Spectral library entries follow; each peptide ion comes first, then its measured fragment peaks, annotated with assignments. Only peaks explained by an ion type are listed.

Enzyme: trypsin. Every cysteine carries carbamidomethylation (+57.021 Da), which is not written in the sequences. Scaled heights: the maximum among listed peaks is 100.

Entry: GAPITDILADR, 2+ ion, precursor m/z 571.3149
101.071	6	a2
129.065	3	b2
157.133	5	int LA-CO
175.118	20	y1
183.149	70	int PI-CO
185.128	5	int LA
197.128	3	int IT-H2O
199.180	4	int IL-CO
211.143	22	int PI
215.138	4	int IT
226.118	12	b3
227.174	4	int IL
272.134	4	y2-H2O
290.145	15	y2
312.190	7	int PIT
361.181	11	y3
427.217	12	int PITD
474.265	16	y4
498.278	9	y9-H2O 2+
507.283	12	y9 2+
540.301	4	int PITDI
587.349	26	y5
702.376	23	y6
803.423	100	y7
916.506	21	y8
1013.559	8	y9
Confidence: 99%

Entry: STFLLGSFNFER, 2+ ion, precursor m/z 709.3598
120.081	62	immonium F
161.092	3	a2
171.076	6	b2-H2O
175.118	15	y1
189.086	5	b2
199.180	3	int LL-CO
221.128	2	int TF-CO
227.175	3	int LL
233.164	14	int FL-CO
249.123	4	int TF
261.159	12	int FL
304.160	2	y2
318.143	54	b3-H2O
336.154	26	b3
421.243	6	a4
431.227	5	b4-H2O
449.238	9	b4
451.229	2	y3
548.242	3	y4-NH3
565.271	4	y4
712.339	8	y5
799.371	14	y6
838.379	4	y7-H2O
839.368	5	y7-NH3
856.392	100	y7
951.465	2	y8-H2O
952.460	2	y8-H2O 13C
969.475	54	y8
1082.559	17	y9
1229.627	6	y10
Confidence: 99%